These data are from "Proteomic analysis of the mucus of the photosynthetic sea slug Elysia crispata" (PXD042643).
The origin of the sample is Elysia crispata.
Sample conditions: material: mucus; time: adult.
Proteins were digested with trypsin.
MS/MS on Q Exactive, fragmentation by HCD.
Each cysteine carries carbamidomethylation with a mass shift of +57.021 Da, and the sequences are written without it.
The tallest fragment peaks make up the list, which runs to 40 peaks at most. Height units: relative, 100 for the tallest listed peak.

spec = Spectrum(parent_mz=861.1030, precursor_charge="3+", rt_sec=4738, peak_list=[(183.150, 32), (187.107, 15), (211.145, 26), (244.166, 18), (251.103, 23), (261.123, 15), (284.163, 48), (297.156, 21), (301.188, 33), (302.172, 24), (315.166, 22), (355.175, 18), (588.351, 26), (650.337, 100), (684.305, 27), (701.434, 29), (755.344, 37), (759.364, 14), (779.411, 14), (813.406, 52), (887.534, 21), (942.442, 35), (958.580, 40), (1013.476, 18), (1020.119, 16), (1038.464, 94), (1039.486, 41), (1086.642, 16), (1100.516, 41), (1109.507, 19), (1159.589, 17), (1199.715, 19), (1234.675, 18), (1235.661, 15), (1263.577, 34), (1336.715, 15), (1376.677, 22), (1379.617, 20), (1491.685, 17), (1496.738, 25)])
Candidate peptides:
#1 STLINSLFLTDLYSAEYPGPSHR: probable, 90%
PTMs: none; Molecular formula: C117H177N29O37; Theoretical neutral mass: 2580.2860 Da; Precursor mass error: +0.4 ppm; Cleavages seen: 9 of 22; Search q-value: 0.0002; From protein: Septin-7 (RRG08_000128, A0AAE0YUR5); Protein's organism: Elysia crispata; Precursor neutral mass: 2580.287 Da; Stretches of unproven order: S1-L3, I4-T10, P18-R23
Matched peaks: [(284.163, "b(3)-H2O"), (297.156, "int(INS-H2O)"), (302.172, "b(3)"), (315.166, "int(INS)"), (650.337, "y(6)"), (813.406, "y(7)"), (942.442, "y(8)"), (1013.476, "y(9)"), (1100.516, "y(10)"), (1263.577, "y(11)"), (1376.677, "y(12)"), (1491.685, "y(13)")]